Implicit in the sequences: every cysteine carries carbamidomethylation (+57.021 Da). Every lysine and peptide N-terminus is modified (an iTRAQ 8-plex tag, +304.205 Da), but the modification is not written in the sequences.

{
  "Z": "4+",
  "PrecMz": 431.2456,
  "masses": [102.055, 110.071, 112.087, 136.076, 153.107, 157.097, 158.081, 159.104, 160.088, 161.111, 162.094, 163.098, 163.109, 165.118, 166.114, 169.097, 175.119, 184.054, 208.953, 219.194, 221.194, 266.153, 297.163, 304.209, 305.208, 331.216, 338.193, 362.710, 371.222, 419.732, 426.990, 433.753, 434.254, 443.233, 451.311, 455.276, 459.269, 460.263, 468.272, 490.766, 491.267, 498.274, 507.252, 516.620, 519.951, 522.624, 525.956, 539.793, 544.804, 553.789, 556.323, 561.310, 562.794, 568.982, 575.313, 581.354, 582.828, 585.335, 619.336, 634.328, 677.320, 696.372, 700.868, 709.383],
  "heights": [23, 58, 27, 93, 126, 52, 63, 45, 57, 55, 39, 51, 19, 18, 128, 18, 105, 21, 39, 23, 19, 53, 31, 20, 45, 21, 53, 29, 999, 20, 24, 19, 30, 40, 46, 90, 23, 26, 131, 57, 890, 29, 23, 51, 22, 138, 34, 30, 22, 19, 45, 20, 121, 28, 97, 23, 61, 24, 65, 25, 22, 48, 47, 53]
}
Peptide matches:
* YIERDPALERR: 0.99
Calculated mass: 1720.9527 Da | Share of listed intensity explained: 66% | Cleavages seen: 10 of 10 | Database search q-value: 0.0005 | Species: Phaeodactylum tricornutum
Peak annotations: 102.055 = immonium E, 112.087 = immonium R-NH3, 136.076 = immonium Y, 166.114 = y2²⁺, 169.097 = internal-PA, 175.119 = y1, 331.216 = y2, 338.193 = y8³⁺, 362.710 = y6-NH3²⁺, 371.222 = y6²⁺, 419.732 = y7-H2O²⁺, 426.990 = precursor-NH3⁴⁺, 433.753 = b4²⁺, 443.233 = y3-NH3, 460.263 = y3, 468.272 = b1, 491.267 = b5²⁺, 498.274 = y8-NH3²⁺, 516.620 = b10³⁺, 539.793 = b6²⁺, 556.323 = y4-NH3, 562.794 = y9-NH3²⁺, 575.313 = b7²⁺, 581.354 = b2, 619.336 = y10-NH3²⁺, 696.372 = b9²⁺

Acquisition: Organism: Phaeodactylum tricornutum. Recorded for this sample: material: cells. For digestion, trypsin was used. Analysis was carried out on LTQ Orbitrap Velos.